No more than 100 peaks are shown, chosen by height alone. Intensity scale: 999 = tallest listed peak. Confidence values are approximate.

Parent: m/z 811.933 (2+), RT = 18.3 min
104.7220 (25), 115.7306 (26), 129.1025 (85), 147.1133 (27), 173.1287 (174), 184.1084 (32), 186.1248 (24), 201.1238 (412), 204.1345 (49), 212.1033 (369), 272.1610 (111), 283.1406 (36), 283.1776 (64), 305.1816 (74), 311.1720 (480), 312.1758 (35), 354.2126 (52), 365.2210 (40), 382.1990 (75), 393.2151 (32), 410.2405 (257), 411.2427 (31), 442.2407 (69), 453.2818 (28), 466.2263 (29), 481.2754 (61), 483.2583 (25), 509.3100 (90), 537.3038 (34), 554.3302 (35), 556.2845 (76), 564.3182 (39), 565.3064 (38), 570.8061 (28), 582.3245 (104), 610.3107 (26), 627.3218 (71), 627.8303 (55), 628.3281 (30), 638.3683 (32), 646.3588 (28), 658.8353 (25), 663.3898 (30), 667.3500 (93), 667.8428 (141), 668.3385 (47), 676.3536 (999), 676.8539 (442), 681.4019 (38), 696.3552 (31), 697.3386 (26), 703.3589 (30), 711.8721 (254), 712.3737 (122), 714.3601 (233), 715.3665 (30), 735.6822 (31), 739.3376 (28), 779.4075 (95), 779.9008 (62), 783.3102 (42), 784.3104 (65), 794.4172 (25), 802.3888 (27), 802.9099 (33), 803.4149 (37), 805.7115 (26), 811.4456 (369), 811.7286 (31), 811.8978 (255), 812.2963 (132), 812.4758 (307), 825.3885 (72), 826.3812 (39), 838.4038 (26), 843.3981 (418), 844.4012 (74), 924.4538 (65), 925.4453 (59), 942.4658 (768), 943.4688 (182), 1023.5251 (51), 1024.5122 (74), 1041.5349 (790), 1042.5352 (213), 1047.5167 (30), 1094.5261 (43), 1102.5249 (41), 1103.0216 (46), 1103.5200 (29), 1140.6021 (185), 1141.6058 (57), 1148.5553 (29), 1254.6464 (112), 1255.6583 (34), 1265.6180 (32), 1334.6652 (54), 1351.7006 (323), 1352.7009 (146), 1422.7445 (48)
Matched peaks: 129.1025 y1-H2O; 147.1133 y1; 173.1287 a2; 184.1084 int(PN-CO); 186.1248 y2-H2O; 201.1238 b2; 204.1345 y2; 212.1033 int(PN); 272.1610 b3; 283.1406 int(APN); 305.1816 y3; 311.1720 int(PNV); 312.1758 int(PNV) M+1; 410.2405 int(PNVV); 411.2427 int(PNVV) M+1; 442.2407 y4; 466.2263 b5-NH3; 483.2583 b5; 509.3100 int(PNVVV); 554.3302 a6; 556.2845 y5; 564.3182 b6-H2O; 570.8061 y11 2+; 582.3245 b6; 627.3218 y6; 628.3281 y6 M+1; 663.3898 b7-H2O; 667.3500 y13-H2O 2+; 667.8428 y13-NH3 2+; 668.3385 y13-NH3 2+ M+1; 676.3536 y13 2+; 676.8539 y13 2+ M+1; 703.3589 y14-NH3 2+; 711.8721 y14 2+; 712.3737 y14 2+ M+1; 714.3601 y7; 715.3665 y7 M+1; 803.4149 prec-NH3 2+; 825.3885 y8-H2O; 843.3981 y8; 844.4012 y8 M+1; 924.4538 y9-H2O; 925.4453 y9-NH3; 942.4658 y9; 943.4688 y9 M+1; 1023.5251 y10-H2O; 1024.5122 y10-NH3; 1041.5349 y10; 1042.5352 y10 M+1; 1140.6021 y11; 1141.6058 y11 M+1; 1254.6464 y12; 1255.6583 y12 M+1; 1334.6652 y13-NH3; 1351.7006 y13; 1352.7009 y13 M+1; 1422.7445 y14
Sequence: SLAPNVVVESANHTGK (0.99)
Modifications: none; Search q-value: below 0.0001; Source protein: Protein pelota homolog (pelA, Q6M133); Location: 217-232; Measured neutral mass: 1621.851 Da

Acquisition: The study covers Nitratidesulfovibrio vulgaris str. Hildenborough and Methanococcus maripaludis S2. Conditions of this sample: treatment: monoculture; material: whole cells; medium: CCMA medium, anaerobic, 37 °C; time: stationary phase. Proteolysis was carried out with trypsin. Spectra were acquired by HCD fragmentation; the instrument was Orbitrap Exploris 480.